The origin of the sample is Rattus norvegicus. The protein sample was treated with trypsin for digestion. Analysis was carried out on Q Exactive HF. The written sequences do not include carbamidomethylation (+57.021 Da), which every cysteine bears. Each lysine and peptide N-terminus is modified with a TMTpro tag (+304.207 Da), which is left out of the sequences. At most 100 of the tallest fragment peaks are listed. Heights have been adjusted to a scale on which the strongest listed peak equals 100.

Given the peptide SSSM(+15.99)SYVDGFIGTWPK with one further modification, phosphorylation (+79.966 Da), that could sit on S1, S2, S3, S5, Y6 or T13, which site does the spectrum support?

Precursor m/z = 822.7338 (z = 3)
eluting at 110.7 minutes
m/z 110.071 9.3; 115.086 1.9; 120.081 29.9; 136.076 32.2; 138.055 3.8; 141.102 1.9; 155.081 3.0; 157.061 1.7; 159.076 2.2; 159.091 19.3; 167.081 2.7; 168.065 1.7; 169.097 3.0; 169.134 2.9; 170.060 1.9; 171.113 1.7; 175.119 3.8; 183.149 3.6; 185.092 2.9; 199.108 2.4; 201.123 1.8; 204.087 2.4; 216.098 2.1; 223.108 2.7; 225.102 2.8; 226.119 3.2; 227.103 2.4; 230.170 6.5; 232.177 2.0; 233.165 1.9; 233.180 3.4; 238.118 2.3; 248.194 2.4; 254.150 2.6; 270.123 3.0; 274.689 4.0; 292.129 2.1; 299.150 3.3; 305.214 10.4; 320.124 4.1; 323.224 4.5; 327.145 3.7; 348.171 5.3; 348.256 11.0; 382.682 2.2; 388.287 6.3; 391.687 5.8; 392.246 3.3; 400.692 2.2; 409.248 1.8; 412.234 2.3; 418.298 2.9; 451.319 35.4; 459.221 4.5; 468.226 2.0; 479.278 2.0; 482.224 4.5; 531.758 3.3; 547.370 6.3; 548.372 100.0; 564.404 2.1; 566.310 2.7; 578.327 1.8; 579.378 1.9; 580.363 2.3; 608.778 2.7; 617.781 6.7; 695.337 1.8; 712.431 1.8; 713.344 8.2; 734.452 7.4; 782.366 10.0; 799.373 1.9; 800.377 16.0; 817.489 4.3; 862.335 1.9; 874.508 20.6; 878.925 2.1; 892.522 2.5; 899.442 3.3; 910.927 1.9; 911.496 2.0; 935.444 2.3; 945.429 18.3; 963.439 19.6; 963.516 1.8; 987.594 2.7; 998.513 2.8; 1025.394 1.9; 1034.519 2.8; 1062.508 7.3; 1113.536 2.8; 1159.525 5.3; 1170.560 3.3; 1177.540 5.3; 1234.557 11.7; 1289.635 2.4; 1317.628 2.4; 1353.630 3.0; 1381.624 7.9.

A modification at T13 accounts for b6 at 963.439, b9 at 1234.557 and b10 at 1381.624, whereas one at Y6 does not. The site that agrees with b5 at 800.377, b6 at 963.439 and b9 at 1234.557 is T13 and not S5. Modification at T13 explains b5 at 800.377, b6 at 963.439 and b9 at 1234.557; modification at S3 does not. Modified at T13: SSSM(+15.99)SYVDGFIGT(+79.97)WPK.

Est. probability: 0.99
Identified fragments: y2 (548.372), y1 (451.319), Y immonium (136.076), F immonium (120.081), y5-H3PO4 (874.508), b6 (963.439), W immonium (159.091), b6-H2O (945.429), b5 (800.377), b9 (1234.557), cleaved tag (305.214), b5-H2O (782.366), b4 (713.344), b10 (1381.624), y3 (734.452), b7 (1062.508), b8 (1177.540), b8-H2O (1159.525), y4-H3PO4 (817.489), internal-DGF (320.124), y2^2+ (274.689), b6-CH4SO (899.442), b1 (392.246), b9-CH4SO (1170.560), a10 (1353.630), b7-CH4SO (998.513), a7 (1034.519), b8-CH4SO (1113.536), b3 (566.310), y6-H3PO4 (987.594), b10-CH4SO (1317.628), a6 (935.444), b2 (479.278), b4-H2O (695.337), y4-H3PO4^2+ (409.248), internal-IG (171.113)